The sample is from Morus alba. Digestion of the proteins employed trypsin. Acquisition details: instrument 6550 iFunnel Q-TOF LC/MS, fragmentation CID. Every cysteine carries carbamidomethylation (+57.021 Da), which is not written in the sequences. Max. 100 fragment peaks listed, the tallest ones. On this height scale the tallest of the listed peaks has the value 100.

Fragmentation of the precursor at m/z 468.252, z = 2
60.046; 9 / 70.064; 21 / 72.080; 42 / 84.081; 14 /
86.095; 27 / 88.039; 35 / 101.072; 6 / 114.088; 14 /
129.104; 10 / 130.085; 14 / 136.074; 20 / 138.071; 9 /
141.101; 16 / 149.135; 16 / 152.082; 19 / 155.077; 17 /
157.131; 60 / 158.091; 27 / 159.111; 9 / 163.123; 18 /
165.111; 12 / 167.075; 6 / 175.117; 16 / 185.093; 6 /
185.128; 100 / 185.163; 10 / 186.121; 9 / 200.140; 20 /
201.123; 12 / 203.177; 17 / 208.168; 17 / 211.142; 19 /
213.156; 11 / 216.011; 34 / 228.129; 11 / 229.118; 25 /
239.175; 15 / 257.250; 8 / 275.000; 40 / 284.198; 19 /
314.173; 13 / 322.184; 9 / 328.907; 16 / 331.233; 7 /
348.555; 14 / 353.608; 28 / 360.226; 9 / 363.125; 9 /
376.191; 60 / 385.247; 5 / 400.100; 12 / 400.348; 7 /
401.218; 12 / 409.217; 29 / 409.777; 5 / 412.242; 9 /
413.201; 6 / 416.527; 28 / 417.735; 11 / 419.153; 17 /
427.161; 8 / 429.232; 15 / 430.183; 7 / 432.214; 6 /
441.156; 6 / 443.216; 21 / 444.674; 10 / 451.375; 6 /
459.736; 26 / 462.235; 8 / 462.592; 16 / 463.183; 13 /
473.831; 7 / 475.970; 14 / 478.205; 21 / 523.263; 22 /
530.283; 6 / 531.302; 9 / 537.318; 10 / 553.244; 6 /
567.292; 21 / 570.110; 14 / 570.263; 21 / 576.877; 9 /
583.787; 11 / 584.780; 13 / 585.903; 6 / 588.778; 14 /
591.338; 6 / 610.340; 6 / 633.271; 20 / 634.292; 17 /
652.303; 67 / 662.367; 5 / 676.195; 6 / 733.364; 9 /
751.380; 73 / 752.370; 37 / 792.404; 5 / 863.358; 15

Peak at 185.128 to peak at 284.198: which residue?
The interval measures 99.070 and matches valine (V), residue mass 99.068.

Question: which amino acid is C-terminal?
R, arginine.

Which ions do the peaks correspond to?
72.08 -> immonium V, 86.10 -> immonium L/I, 157.13 -> a2, 158.09 -> y1-NH3, 175.12 -> y1, 185.13 -> b2, 284.20 -> b3, 322.18 -> y2, 376.19 -> y6 2+, 409.22 -> y3, 459.74 -> prec-NH3 2+, 523.26 -> y4, 634.29 -> y5-H2O, 652.30 -> y5, 733.36 -> y6-H2O, 751.38 -> y6

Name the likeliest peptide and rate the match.
  ALVENSFR | 99%

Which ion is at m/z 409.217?
The peak at m/z 409.217 is assigned to y3, which represents the last 3 residues (SFR), charge 1+.